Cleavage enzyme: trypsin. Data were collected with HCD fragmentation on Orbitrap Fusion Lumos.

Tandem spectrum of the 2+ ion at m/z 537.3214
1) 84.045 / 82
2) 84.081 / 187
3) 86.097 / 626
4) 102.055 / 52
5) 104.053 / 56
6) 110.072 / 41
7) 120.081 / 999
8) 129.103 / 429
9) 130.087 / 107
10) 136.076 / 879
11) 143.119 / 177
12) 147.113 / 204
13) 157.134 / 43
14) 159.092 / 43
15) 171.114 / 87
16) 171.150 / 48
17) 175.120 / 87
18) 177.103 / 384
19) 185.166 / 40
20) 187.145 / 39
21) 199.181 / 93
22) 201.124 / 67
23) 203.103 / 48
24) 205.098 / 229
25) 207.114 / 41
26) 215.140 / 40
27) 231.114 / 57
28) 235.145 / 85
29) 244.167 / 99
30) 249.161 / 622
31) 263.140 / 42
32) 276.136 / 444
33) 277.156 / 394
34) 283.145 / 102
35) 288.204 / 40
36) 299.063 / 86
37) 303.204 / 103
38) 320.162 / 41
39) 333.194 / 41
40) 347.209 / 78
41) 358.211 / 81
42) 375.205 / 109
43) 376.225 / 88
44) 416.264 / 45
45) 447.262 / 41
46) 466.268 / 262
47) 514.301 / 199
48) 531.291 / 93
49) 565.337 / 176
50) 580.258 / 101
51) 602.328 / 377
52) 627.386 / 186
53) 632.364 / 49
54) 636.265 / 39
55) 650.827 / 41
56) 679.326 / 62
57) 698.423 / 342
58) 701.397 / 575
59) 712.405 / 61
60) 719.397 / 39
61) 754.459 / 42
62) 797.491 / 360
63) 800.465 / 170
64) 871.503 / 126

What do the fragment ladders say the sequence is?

Taking the precursor at m/z 537.3214 with its charge of 2+, we get a neutral mass of 1072.628 Da.

From the C-terminus, the y series, with water plus one proton (19.018) as its origin:
y1 147.113: +128.095 = K
y2 244.167: +97.054 = P
y3 358.211: +114.044 = N
y? 514.301: +156.090 = tentatively R, or G + V, order unknown
y? 627.386: +113.085 = L/I
y? 698.423: +71.037 = A
y? 797.491: +99.068 = V
From the final y ion to the whole peptide (MH+): 276.14 = tentatively L/I + Y, order unknown

b-ion series, N-terminus onward, starting at 1.007 (a proton):
b2 277.156: +276.149 = tentatively L/I + Y, order unknown
b3 376.225: +99.069 = V
b4 447.262: +71.037 = A

These singly charged ions give only part of the sequence: [276.149 Da]VAL[156.090 Da]NPK. L stands for leucine or isoleucine, which have the same mass.

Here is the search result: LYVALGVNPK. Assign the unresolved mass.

Gap 276.149 -> LY (276.147)
Gap 156.090 -> GV (156.090)
The whole peptide comes to 1072.628 Da, against 1072.628 measured.

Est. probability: 0.99
Assignments:
- imm. K-NH3, 84.081
- imm. L/I, 86.097
- y(1)-H2O, 129.103
- y(1)-NH3, 130.087
- imm. Y, 136.076
- y(1), 147.113
- y(2), 244.167
- a(2), 249.161
- b(2), 277.156
- y(3), 358.211
- b(3), 376.225
- b(4), 447.262
- y(5), 514.301
- y(6), 627.386
- y(7), 698.423
- y(8), 797.491
Further peaks fit a co-eluting peptide: GFAVVADQIR (2+, m/z 538.30): y(1) 175.120, b(2) 205.098, b(3) 276.136, y(2) 288.204, b(4) 375.205, y(3) 416.264, y(4) 531.291, y(5) 602.328, y(6) 701.397, y(7) 800.465, y(8) 871.503